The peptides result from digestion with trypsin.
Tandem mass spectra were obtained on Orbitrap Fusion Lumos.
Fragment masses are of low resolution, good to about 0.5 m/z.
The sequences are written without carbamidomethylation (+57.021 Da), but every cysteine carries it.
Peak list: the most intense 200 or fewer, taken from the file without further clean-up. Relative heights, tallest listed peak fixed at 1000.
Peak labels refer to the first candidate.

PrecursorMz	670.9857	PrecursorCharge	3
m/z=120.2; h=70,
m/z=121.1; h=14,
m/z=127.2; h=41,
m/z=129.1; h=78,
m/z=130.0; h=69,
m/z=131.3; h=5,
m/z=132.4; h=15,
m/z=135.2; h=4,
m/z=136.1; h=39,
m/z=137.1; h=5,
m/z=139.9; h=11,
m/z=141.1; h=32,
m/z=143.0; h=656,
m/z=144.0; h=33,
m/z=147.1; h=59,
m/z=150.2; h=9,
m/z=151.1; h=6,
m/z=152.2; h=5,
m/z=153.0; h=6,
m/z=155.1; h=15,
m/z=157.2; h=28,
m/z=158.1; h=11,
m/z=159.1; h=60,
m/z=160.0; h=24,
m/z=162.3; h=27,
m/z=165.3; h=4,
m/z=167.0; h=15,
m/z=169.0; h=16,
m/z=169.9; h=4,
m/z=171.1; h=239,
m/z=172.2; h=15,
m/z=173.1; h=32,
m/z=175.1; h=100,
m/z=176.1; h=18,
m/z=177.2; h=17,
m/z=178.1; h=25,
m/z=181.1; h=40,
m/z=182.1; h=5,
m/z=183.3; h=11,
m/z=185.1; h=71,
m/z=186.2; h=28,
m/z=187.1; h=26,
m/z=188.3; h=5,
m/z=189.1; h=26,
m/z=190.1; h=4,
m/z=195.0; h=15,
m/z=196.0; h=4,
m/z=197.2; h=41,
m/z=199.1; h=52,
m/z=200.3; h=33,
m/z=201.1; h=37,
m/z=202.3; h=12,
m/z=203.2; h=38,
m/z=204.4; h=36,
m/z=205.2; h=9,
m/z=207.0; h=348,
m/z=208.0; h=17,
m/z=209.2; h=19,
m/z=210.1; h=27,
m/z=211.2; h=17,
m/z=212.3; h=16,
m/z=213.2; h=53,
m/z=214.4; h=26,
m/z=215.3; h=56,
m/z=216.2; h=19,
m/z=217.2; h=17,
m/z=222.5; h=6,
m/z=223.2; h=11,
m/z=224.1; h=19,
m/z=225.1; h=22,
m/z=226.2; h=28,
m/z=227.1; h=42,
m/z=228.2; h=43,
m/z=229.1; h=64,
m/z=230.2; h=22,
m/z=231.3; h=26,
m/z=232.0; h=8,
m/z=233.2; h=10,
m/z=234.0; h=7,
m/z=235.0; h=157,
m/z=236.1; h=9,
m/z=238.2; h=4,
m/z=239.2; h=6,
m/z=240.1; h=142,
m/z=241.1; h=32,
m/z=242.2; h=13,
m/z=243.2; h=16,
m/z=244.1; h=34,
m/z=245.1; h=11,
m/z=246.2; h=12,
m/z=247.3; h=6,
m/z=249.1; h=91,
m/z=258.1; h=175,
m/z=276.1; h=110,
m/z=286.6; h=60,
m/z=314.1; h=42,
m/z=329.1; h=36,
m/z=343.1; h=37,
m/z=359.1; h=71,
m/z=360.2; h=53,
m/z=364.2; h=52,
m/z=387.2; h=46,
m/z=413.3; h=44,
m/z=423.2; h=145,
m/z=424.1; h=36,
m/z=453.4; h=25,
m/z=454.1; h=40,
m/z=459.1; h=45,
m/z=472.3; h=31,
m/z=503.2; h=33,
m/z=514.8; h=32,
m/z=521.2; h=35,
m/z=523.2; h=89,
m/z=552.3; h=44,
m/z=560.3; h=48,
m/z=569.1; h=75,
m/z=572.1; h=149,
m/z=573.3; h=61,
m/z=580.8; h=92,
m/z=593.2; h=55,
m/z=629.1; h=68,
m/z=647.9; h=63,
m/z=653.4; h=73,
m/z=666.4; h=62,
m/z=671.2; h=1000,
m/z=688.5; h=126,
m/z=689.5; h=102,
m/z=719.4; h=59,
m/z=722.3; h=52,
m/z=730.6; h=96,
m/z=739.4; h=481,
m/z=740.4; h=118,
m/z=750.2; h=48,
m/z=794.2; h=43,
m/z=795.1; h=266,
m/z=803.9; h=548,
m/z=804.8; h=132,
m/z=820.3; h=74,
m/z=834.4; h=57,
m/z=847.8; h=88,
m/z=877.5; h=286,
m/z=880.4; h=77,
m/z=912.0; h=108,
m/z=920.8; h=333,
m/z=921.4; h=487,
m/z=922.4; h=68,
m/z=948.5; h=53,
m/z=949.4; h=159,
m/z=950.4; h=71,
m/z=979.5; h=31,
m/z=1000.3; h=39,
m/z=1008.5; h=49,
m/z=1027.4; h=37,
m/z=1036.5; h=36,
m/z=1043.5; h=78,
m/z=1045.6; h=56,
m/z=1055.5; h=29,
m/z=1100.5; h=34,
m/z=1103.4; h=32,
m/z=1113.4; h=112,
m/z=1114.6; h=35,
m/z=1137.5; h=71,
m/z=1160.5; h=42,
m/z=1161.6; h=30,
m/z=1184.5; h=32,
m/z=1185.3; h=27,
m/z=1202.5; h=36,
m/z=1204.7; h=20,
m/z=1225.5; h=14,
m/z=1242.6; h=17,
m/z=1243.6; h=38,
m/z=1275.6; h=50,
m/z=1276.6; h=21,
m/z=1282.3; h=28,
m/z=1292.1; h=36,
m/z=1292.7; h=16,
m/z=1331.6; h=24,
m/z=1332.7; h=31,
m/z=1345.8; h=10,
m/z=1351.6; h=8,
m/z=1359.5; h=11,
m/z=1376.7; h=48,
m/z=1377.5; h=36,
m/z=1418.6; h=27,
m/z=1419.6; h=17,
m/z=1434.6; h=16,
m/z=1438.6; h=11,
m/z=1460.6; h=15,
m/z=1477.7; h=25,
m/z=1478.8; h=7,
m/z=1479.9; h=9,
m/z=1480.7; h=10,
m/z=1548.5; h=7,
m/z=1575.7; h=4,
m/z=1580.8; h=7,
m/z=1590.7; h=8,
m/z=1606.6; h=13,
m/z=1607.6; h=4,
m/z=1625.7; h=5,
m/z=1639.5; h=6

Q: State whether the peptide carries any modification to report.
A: Negative.

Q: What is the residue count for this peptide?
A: Number of residues: 17.

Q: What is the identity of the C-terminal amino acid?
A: K, lysine.

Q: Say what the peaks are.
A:
120.2: F immonium
129.1: y1-H2O
143.0: a2
147.1: y1
171.1: b2
240.1: b3-H2O
258.1: b3
276.1: y2
387.2: b4-H2O
423.2: y3
424.1: y3 M+1
523.2: y8++
560.3: y4
572.1: y9-NH3++ or y9-H2O++
580.8: y9++
730.6: y12-H2O++ or y12-NH3++
739.4: y12++
795.1: b14++
803.9: y13++
877.5: y14++
912.0: y15-H2O++
920.8: y15++
1045.6: y8
1160.5: y9
1161.6: y9 M+1
1275.6: y10
1276.6: y10 M+1
1376.7: y11
1377.5: y11 M+1
1477.7: y12
1478.8: y12 M+1

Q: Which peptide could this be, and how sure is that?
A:
1. GLSFETTDDSLREHFEK (confidence 99%)

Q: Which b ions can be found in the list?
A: b2, b3 and b14.

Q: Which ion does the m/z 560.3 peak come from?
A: The annotation at m/z 560.3 is y4, which stands for the last 4 residues (HFEK), charge 1+.

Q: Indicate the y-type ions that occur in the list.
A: y1, y2, y3, y4, y8, y9, y10, y11, y12, y13, y14 and y15.